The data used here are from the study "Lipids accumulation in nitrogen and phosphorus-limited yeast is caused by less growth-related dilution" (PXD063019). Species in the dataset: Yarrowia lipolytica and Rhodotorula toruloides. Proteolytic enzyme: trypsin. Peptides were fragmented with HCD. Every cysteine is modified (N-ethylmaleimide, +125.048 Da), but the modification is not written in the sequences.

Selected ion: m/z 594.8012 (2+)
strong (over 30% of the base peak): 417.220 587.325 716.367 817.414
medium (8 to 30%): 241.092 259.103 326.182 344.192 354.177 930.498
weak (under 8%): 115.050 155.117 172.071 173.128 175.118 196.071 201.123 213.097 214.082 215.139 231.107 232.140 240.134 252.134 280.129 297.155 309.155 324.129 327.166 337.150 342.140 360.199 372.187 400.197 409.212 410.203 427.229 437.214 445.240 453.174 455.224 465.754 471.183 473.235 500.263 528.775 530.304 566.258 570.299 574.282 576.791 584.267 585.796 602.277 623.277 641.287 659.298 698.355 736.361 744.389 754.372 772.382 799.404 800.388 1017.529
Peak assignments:
175.118 → y1 +R
232.140 → y2 +G
360.199 → y3 +Q
417.220 → y4 +G
530.304 → y5 +I
587.325 → y6 +G
716.367 → y7 +E
817.414 → y8 +T
409.212 → y8^2
930.498 → y9 +I
465.754 → y9^2
1017.529 → y10 +S
115.050 → b2 +GG
172.071 → b3 +G
259.103 → b4 +S
372.187 → b5 +I
473.235 → b6 +T
602.277 → b7 +E
659.298 → b8 +G
772.382 → b9 +I
400.197 → y4-17
570.299 → y6-17
698.355 → y7-18
799.404 → y8-18
800.388 → y8-17
500.263 → y10-18^2
528.775 → y11-18^2
241.092 → b4-18
354.177 → b5-18
455.224 → b6-18
584.267 → b7-18
641.287 → b8-18
754.372 → b9-18
231.107 → a4
344.192 → a5
445.240 → a6
574.282 → a7
744.389 → a9
585.796 → parent-18^2
173.128 → internal-SI-28
201.123 → internal-SI
215.139 → internal-IT
Likeliest peptide: GGGSITEGIGQGR
Confidence: almost certain
PTMs: none
Precursor error: -1.4 ppm
Intensity explained: 87%
Bond coverage: 11 of 12
Measured neutral mass: 1187.588 Da
Residues whose order the peaks leave open: none